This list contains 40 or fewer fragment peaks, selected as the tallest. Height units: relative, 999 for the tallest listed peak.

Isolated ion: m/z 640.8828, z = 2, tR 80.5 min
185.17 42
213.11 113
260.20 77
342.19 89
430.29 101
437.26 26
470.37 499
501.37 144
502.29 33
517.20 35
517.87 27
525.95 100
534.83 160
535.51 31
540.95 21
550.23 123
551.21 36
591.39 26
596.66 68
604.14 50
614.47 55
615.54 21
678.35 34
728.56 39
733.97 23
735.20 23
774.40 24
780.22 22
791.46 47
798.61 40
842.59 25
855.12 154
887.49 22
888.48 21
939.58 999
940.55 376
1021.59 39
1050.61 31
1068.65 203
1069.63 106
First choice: VLEPNNLAGILK, almost certain
PTMs: none
Protein match: ATP synthase subunit alpha (atpA, Q601Z7)
Organism: Mesomycoplasma hyopneumoniae
Precursor neutral mass: 1279.751 Da
Residues the ladder does not order: G9-I10, L11-K12
Fragment assignments: 260.20 is y2+, 430.29 is y4+, 501.37 is y5+, 614.47 is y6+, 728.56 is y7+, 842.59 is y8+, 939.58 is y9+, 470.37 is y9++, 1068.65 is y10+, 534.83 is y10++, 591.39 is y11++, 213.11 is b2+, 342.19 is b3+, 1021.59 is b10+, 1050.61 is y10-H2O+, 525.95 is y10-H2O++, 185.17 is a2+, 502.29 is y5+ isotope, 615.54 is y6+ isotope, 940.55 is y9+ isotope, 1069.63 is y10+ isotope

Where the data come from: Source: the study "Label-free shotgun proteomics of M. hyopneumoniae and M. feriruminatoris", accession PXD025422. Organisms in this study: Mesomycoplasma hyopneumoniae 232 and Mycoplasma feriruminatoris. Conditions of this sample: strain: 232; material: cells; medium: Hayflick medium without glucose with 0.5% sodium pyruvate; time: 48 h growth. Proteins were cut into peptides with trypsin. Run on LTQ Orbitrap Velos, fragmented with CID. MS2 resolution: low (0.5 m/z tolerance).